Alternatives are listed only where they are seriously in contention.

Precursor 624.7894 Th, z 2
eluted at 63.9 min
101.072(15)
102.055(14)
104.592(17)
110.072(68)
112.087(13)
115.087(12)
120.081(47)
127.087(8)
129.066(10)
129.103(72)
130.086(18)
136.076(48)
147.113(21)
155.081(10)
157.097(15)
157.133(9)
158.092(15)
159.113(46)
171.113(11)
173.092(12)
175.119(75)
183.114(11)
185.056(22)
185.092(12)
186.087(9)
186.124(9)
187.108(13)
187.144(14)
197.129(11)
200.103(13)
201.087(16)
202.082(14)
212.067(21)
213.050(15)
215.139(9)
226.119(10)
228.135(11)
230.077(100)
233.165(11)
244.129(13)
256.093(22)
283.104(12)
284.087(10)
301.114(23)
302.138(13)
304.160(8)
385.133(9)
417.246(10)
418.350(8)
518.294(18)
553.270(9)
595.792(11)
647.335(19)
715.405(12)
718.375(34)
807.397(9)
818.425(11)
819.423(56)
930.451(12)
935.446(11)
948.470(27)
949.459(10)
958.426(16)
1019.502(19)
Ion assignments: {"175.12": "y1", "304.16": "y2", "417.25": "y3", "518.29": "y4", "647.34": "y5", "718.38": "y6", "819.42": "y7", "948.47": "y8", "1019.50": "y9", "230.08": "b2", "301.11": "b3", "158.09": "y1-NH3", "930.45": "y8-H2O", "212.07": "b2-H2O", "213.05": "b2-NH3", "283.10": "b3-H2O", "284.09": "b3-NH3", "202.08": "a2", "302.14": "AET internal", "102.06": "imm(E)", "112.09": "imm(R-NH3)"}
Assignment: DNAETAETIQ[Deamidated]R - 99%
Chemical formula: C49H81N15O23 | Precursor error: +1.0 ppm | Matched intensity: 41% | Backbone bonds with an ion: 9 of 10 | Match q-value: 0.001 | From protein: 30S ribosomal protein S1 (rpsA, A0ABR4RBB5) | Protein positions: 533-543 | Protein's organism: Bordetella bronchiseptica | Observed mass: 1247.564 Da

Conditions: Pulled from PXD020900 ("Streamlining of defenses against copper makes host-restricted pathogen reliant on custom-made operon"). In terms of species, the sample is from Bordetella bronchiseptica. Sample details: material: cells; medium: Stainer-Scholte medium. Protein digestion was performed with trypsin. What were the spectra measured on? Q Exactive.